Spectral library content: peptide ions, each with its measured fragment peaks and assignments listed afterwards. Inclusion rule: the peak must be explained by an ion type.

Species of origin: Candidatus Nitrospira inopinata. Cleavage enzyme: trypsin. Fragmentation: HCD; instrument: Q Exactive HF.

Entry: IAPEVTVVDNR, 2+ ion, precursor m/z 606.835
84.045 = 9 <E-H2O immonium>
86.097 = 52 <L/I immonium>
102.056 = 5 <E immonium>
157.134 = 19 <a2>
169.098 = 3 <internal-AP>
175.119 = 15 <y1>
185.129 = 13 <b2>
199.108 = 45 <internal-PE-CO>
201.124 = 5 <internal-VT>
227.103 = 100 <internal-PE>
272.135 = 4 <y2-NH3>
289.162 = 65 <y2>
298.141 = 5 <internal-APE>
326.172 = 38 <internal-PEV>
404.190 = 11 <y3>
427.220 = 10 <internal-PEVT>
503.258 = 26 <y4>
505.768 = 8 <y9-H2O 2+>
514.773 = 44 <y9 2+>
526.287 = 5 <internal-PEVTV>
602.327 = 29 <y5>
703.375 = 83 <y6>
802.443 = 76 <y7>
913.476 = 4 <y8-H2O>
931.485 = 32 <y8>
1028.539 = 31 <y9>
Reliability: 99%

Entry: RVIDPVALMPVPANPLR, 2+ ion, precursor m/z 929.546
157.109 = 2 <y1-H2O>
169.134 = 1 <internal-PV-CO>
175.119 = 11 <y1>
183.149 = 1 <internal-PL-CO>
197.129 = 1 <internal-PV>
211.145 = 1 <internal-PL>
239.150 = 1 <b2-NH3>
283.140 = 2 <internal-PAN>
368.230 = 4 <y3-NH3>
369.262 = 2 <b3>
385.257 = 2 <y3>
467.263 = 8 <b4-NH3>
482.273 = 2 <y4-NH3>
484.289 = 100 <b4>
650.367 = 2 <y6-NH3>
863.514 = 4 <y8>
921.032 = 9 <precursor-NH3 2+>
995.576 = 2 <b9>
1163.704 = 1 <a11>
1178.676 = 2 <y11>
1191.698 = 3 <b11>
1374.797 = 67 <y13>
1473.830 = 2 <b14>
1489.811 = 1 <y14>
1655.971 = 1 <a16>
1683.960 = 1 <b16>
1684.971 = 2 <b16 M+1>
1701.978 = 1 <y16>
Reliability: 99%

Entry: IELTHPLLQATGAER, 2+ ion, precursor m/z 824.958
175.119 = 7 <y1>
183.150 = 2 <internal-PL-CO>
211.119 = 3 <internal-TH-CO>
211.145 = 2 <internal-PL>
215.140 = 8 <a2>
221.104 = 2 <internal-TH-H2O>
235.120 = 3 <internal-HP>
239.114 = 7 <internal-TH>
243.134 = 18 <b2>
326.171 = 2 <internal-ELT-H2O>
334.188 = 2 <internal-LTH-H2O>
344.182 = 1 <internal-ELT>
352.199 = 4 <internal-LTH>
356.219 = 5 <b3>
432.221 = 2 <y4>
439.256 = 4 <b4-H2O>
457.267 = 4 <b4>
481.242 = 4 <internal-ELTH>
528.297 = 5 <y10 2+>
533.269 = 3 <y5>
566.331 = 17 <a5>
576.315 = 10 <b5-H2O>
587.821 = 11 <y11-H2O 2+>
594.326 = 12 <b5>
596.827 = 9 <y11 2+>
604.306 = 5 <y6>
647.350 = 2 <y12 2+>
703.893 = 5 <y13 2+>
732.365 = 8 <y7>
768.415 = 2 <y14 2+>
804.464 = 2 <b7>
815.953 = 2 <precursor-H2O 2+>
816.458 = 2 <precursor-H2O 2+ M+1>
845.449 = 9 <y8>
917.551 = 1 <b8>
958.534 = 6 <y9>
1037.575 = 1 <y10-H2O>
1038.563 = 3 <y10-NH3>
1055.586 = 100 <y10>
1192.646 = 11 <y11>
1293.695 = 5 <y12>
1406.776 = 2 <y13>
Reliability: 99%